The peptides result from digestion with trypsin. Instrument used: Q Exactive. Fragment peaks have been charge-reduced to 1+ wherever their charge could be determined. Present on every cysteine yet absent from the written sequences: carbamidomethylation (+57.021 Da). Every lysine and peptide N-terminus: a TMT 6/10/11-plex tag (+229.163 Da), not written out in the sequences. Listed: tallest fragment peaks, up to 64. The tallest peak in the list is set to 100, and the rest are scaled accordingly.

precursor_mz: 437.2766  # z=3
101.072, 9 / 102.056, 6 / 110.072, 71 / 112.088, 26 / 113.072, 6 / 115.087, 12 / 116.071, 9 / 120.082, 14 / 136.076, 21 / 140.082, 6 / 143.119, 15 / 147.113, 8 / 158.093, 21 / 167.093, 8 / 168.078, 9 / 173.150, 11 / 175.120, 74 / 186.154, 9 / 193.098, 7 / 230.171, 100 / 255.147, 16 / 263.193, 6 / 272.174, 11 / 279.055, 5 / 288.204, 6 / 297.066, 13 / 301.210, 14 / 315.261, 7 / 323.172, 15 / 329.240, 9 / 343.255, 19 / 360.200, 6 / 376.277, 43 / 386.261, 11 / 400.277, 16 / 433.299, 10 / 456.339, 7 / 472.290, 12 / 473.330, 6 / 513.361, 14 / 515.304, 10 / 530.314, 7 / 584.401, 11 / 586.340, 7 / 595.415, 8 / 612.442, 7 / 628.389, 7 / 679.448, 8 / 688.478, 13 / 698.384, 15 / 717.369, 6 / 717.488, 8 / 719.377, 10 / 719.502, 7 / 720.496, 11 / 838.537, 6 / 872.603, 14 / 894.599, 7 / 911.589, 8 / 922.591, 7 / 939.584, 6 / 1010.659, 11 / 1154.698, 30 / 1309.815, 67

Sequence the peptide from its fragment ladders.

With m/z 437.2766 and charge 3+, the precursor has a neutral mass of 1308.808 Da.

y ions in order from the C-terminus, measured from water plus a proton (19.018):
y1 175.120: +156.102 = R
y2 272.174: +97.054 = P
y4 472.290: +200.116 = a gap that could be L/I + S, or T + V
y6 698.384: +226.094 = a gap that could be E + P
Between the last y ion and the whole peptide (MH+): 611.43 = unidentified residues

b ions, from the N-terminus, starting at a proton (1.007):
b1 343.255: +342.248 = L/I with the terminal +229.16
b2 456.339: +113.084 = L/I
b3 612.442: +156.103 = R
b5 838.537: +226.095 = a gap that could be E + P
b6 939.584: +101.047 = T
The last b ion falls 352.22 short of MH+ minus water, which corresponds to unidentified residues

b 939.584 plus y 272.174 differs from the neutral mass plus two protons by 99.06 = V

What the steps support is LLR<gap 226.095>TVPR; they leave the rest open. L = Leu or Ile.

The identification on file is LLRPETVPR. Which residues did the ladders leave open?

- PE: calculated 226.095, observed 226.095
The peptide's calculated mass is 1308.808 Da.

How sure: 99%
Peak annotations: whole tag at 230.171, y1 at 175.120, precursor at 1309.815, immonium R-NH3 at 112.088, y1-NH3 at 158.093, b1 at 343.255, y2-NH3 at 255.147, y6 at 698.384, y4 at 472.290, y2 at 272.174, b3-NH3 at 595.415, a6 at 911.589, b3 at 612.442, b2 at 456.339, a1 at 315.261, b5 at 838.537, immonium E at 102.056, b6 at 939.584